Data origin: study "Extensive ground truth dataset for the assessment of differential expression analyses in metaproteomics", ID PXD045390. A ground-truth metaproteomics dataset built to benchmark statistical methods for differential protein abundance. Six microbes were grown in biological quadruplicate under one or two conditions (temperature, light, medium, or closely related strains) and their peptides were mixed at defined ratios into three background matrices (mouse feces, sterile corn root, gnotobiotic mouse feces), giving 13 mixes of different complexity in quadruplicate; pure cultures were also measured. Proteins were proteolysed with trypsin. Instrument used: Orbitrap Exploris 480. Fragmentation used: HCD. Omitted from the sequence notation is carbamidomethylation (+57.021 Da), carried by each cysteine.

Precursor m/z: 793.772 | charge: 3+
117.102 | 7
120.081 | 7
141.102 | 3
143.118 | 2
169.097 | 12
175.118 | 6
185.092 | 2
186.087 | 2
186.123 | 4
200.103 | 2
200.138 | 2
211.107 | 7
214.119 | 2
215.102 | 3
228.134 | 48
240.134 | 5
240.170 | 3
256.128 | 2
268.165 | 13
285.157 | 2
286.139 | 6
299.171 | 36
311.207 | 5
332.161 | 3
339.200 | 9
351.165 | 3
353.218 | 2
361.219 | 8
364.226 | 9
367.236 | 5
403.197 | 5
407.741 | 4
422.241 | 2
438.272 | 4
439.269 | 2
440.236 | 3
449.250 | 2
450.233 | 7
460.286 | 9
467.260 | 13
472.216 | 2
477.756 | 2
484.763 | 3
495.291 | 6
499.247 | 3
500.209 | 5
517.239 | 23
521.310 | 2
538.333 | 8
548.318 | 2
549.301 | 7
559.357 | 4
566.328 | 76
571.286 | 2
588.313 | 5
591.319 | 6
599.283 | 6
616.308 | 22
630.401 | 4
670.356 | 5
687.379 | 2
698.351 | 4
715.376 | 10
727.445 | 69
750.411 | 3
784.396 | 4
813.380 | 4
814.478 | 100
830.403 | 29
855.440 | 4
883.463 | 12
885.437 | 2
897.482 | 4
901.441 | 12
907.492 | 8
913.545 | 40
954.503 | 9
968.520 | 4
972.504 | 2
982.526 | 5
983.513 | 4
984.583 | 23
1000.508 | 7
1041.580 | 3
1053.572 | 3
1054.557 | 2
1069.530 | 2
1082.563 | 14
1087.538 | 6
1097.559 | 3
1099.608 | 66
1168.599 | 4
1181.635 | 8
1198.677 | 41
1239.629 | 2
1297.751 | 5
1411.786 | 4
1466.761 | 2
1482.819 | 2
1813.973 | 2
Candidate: VQAPAVPSFANVVDAVSPAVVSVR (99%)
Calculated monoisotopic mass: 2378.2958 Da | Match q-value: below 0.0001 | Precursor neutral mass: 2378.294 Da | Residues the ladder does not order: V1-Q2, P4-A5, P7-S8, P18-A19, S22-V23
Interpreted peaks: 120.081: immonium F; 141.102: int. AP-CO; 169.097: int. AP; 175.118: y1+; 185.092: int. PS; 186.087: int. AN; 186.123: int. NV-CO; 200.103: int. QA; 200.138: a2+; 211.107: b2-NH3+; 214.119: int. NV; 215.102: int. VD; 228.134: b2+; 240.134: int. APA; 256.128: int. SPA; 268.165: int. PAV; 285.157: int. ANV; 286.139: int. VDA; 299.171: b3+; 332.161: int. PSF; 339.200: int. APAV; 361.219: y3+; 364.226: y7++; 367.236: int. PAVV; 403.197: int. PSFA; 407.741: y8++; 439.269: a5+; 449.250: b5-H2O+; 450.233: b5-NH3+; 460.286: y4+; 467.260: b5+; 517.239: int. PSFAN; 538.333: a6+; 548.318: b6-H2O+; 549.301: b6-NH3+; 559.357: y5+; 566.328: b6+; 616.308: int. PSFANV; 727.445: y7+; 750.411: b8+; 814.478: y8+; 897.482: b9+; 907.492: y18++; 913.545: y9+; 968.520: b10+; 984.583: y10+; 1082.563: b11+; 1099.608: y11+; 1181.635: b12+; 1198.677: y12+; 1297.751: y13+; 1411.786: y14+; 1466.761: b15+; 1482.819: y15+; 1813.973: y18+